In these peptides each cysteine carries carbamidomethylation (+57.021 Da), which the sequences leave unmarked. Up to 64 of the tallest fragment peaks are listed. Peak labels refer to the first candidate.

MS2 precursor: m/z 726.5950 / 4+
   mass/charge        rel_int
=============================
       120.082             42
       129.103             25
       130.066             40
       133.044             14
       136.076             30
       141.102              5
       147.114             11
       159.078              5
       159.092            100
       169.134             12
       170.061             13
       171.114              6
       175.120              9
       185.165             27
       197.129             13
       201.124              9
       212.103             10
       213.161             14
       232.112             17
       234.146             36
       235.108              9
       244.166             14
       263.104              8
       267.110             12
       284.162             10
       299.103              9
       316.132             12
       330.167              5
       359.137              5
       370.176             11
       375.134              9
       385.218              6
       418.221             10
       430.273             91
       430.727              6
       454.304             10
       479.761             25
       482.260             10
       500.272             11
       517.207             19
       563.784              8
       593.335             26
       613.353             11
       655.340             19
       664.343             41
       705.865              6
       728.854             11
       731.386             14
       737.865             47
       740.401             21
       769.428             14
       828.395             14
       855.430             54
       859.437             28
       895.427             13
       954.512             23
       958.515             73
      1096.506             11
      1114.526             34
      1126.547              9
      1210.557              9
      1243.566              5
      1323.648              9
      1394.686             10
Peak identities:
y1 147.114
y2 234.146
y4 430.273
y5 593.335
y6 740.401
y7 855.430
y8 954.512
y9 1114.526
y10 1243.566
b2 267.110
b6 731.386
b7 859.437
b8 958.515
b8²⁺ 479.761
b12²⁺ 664.343
b13²⁺ 737.865
b15²⁺ 895.427
y1-H2O 129.103
y9-H2O 1096.506
b12-H2O²⁺ 655.340
b13-H2O²⁺ 728.854
internal-TG 159.078
internal-VP-CO 169.134
internal-VP 197.129
internal-PN 212.103
internal-DF-CO 235.108
internal-DF 263.104
internal-PVS 284.162
internal-WE 316.132
internal-PNTG 370.176
internal-CVD 375.134
internal-PNTGM[Oxidation] 517.207
immonium F 120.082
immonium C(cam) 133.044
immonium Y 136.076
immonium W 159.092
Best match: HETLLHQVPNTGM[Oxidation]WECVDFYPVSK
Reliability: 99%
Competing matches: nothing close
Formula: C130H191N33O39S2 | Matched intensity: 74% | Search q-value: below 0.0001 | Observed mass: 2902.351 Da | Order taken from the database: H1-E2, T3-H6, P9-G12, P21-V22

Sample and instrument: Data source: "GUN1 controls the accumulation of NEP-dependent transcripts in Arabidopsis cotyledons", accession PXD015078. Biological source: Arabidopsis thaliana. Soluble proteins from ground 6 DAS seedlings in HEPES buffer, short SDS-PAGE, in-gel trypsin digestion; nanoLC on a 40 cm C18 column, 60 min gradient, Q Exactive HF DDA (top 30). Recorded for this sample: strain: Col-0; genotype: wild type; material: seedlings (cotyledons); treatment: none (no lincomycin); time: 6 days after sowing; extract: soluble protein fraction. Enzymatic digestion was performed using trypsin.